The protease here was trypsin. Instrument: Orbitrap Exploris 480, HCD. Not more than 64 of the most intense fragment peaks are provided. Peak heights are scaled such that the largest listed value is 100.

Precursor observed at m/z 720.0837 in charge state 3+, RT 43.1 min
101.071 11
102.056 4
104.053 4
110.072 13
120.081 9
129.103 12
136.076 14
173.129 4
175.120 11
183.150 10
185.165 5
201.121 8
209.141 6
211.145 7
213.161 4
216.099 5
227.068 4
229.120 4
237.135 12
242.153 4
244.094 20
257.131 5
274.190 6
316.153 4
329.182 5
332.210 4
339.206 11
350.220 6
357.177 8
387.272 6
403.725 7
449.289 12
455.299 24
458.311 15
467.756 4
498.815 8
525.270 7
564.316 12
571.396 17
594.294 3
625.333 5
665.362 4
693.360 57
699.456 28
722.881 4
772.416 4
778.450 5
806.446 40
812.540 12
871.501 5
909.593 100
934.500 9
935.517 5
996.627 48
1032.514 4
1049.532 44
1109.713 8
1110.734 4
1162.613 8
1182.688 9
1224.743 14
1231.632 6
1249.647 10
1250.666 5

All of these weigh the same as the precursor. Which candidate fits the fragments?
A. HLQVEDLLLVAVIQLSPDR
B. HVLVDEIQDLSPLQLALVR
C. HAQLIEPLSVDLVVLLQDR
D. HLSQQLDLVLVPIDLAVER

Option B. In terms of matched b and y ions, the counts are 1 for A, 27 for B, 1 for C and 2 for D.

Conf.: 99%
Labelled peaks: 909.593 -> y8, 693.360 -> b6, 996.627 -> y9, 1049.532 -> b9, 806.446 -> b7, 699.456 -> y6, 455.299 -> y8²⁺, 244.094 -> int(QD), 571.396 -> y5, 458.311 -> y4, 1224.743 -> y11, 110.072 -> imm(H), 237.135 -> b2, 812.540 -> y7, 564.316 -> b5, 449.289 -> b4, 101.071 -> imm(Q), 339.206 -> int(PLQ), 175.120 -> y1, 1249.647 -> b11, 183.150 -> int(PL-CO), 934.500 -> b8, 357.177 -> int(IQD), 498.815 -> y9²⁺, 1109.713 -> y10, 1162.613 -> b10, 211.145 -> int(PL), 525.270 -> b9²⁺, 403.725 -> b7²⁺, 350.220 -> b3, 209.141 -> a2, 387.272 -> y3, 1231.632 -> b11-H2O, 274.190 -> y2, 778.450 -> a7, 185.165 -> int(VL-CO), 625.333 -> b11²⁺, 216.099 -> int(QD-CO), 242.153 -> int(IQ), 467.756 -> b8²⁺, 316.153 -> int(DLS), 213.161 -> int(VL), 102.056 -> imm(E), 229.120 -> int(DL), 665.362 -> a6, 332.210 -> b3-H2O, 1032.514 -> b9-NH3